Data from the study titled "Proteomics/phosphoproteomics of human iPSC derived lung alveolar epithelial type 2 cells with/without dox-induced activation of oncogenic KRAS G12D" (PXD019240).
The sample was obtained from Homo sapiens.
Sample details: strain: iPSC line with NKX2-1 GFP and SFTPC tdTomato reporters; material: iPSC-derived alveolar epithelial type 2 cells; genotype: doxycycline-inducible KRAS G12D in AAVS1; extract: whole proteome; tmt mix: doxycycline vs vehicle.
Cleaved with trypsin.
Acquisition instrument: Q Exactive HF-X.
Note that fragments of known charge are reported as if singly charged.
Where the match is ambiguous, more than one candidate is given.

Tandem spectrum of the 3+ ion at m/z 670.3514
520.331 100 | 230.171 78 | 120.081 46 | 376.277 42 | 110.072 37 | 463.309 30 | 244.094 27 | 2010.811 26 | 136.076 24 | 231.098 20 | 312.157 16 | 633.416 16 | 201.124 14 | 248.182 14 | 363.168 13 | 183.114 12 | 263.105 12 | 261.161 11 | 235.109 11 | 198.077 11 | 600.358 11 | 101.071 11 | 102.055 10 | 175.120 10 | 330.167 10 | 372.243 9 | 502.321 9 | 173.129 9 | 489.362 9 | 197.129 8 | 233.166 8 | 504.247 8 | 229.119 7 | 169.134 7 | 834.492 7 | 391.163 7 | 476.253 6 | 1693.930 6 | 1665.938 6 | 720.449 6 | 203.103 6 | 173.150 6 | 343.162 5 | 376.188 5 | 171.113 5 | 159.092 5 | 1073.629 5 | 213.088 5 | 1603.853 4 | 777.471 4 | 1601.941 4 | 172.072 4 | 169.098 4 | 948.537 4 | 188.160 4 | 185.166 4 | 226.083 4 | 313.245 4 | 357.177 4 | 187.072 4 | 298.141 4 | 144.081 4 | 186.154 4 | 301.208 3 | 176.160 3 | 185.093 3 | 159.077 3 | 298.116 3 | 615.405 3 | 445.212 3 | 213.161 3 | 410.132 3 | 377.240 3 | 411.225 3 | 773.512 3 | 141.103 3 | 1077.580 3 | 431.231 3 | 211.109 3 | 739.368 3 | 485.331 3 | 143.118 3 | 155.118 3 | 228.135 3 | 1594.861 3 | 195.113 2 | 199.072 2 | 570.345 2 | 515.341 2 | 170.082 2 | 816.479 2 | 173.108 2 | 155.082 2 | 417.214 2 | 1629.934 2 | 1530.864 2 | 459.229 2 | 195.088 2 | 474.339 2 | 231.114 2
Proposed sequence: GADFLVTEVENGGSLGSK[TMT6plex] (confident, 99%)
Modifications: a TMT 6/10/11-plex tag on K18
Monoisotopic mass: 2008.0316 Da
Mass error: +0.4 ppm
Bond coverage: 12 of 17
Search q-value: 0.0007
Protein match: Pyruvate kinase PKM (PKM, P14618)
Neutral mass: 2008.032 Da
Stretches of unproven order: G1-D3, V6-V9
Peak labels:
mz,ion
101.071,a2
102.055,E immonium
120.081,F immonium
226.083,b3-H2O
230.171,intact tag
244.094,b3
312.157,VTE-H2O internal
330.167,VTE internal
343.162,VEN internal
363.168,a4
376.188,DFL internal
376.277,y1
391.163,b4
463.309,y2
476.253,a5
502.321,y3-H2O
504.247,b5
520.331,y3
615.405,y4-H2O
633.416,y4
720.449,y5
777.471,y6
816.479,y7-H2O
834.492,y7
948.537,y8
1077.580,y9